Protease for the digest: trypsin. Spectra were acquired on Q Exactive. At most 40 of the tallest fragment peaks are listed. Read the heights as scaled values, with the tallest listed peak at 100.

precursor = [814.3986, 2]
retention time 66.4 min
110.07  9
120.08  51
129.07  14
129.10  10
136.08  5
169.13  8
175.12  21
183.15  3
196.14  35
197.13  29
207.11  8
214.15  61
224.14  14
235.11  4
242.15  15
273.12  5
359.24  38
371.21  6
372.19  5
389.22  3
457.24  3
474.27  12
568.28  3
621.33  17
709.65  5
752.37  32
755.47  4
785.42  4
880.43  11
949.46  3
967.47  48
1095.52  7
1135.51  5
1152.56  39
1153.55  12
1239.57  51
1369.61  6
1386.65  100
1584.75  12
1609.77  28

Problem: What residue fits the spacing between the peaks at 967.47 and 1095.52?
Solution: Gap of 128.05 observed, consistent with residue mass 128.06 for glutamine (Q).

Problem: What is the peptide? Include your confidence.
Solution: QIFSGQSQMFDALR 0.99

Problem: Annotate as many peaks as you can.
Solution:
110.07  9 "unknown"
120.08  51 "imm. F"
129.07  14 "unknown"
129.10  10 "unknown"
136.08  5 "unknown"
169.13  8 "unknown"
175.12  21 "y1"
183.15  3 "unknown"
196.14  35 "unknown"
197.13  29 "unknown"
207.11  8 "int(FS-CO)"
214.15  61 "a2"
224.14  14 "b2-H2O"
235.11  4 "int(FS)"
242.15  15 "b2"
273.12  5 "int(SGQ)"
359.24  38 "y3"
371.21  6 "b3-H2O"
372.19  5 "b3-NH3"
389.22  3 "b3"
457.24  3 "y4-NH3"
474.27  12 "y4"
568.28  3 "unknown"
621.33  17 "y5"
709.65  5 "unknown"
752.37  32 "y6"
755.47  4 "unknown"
785.42  4 "unknown"
880.43  11 "y7"
949.46  3 "y8-H2O"
967.47  48 "y8"
1095.52  7 "y9"
1135.51  5 "unknown"
1152.56  39 "unknown"
1153.55  12 "unknown"
1239.57  51 "y11"
1369.61  6 "y12-NH3"
1386.65  100 "y12"
1584.75  12 "unknown"
1609.77  28 "unknown"

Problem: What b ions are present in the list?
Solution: b2 and b3.

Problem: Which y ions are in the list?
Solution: y1, y3, y4, y5, y6, y7, y8, y9, y11 and y12.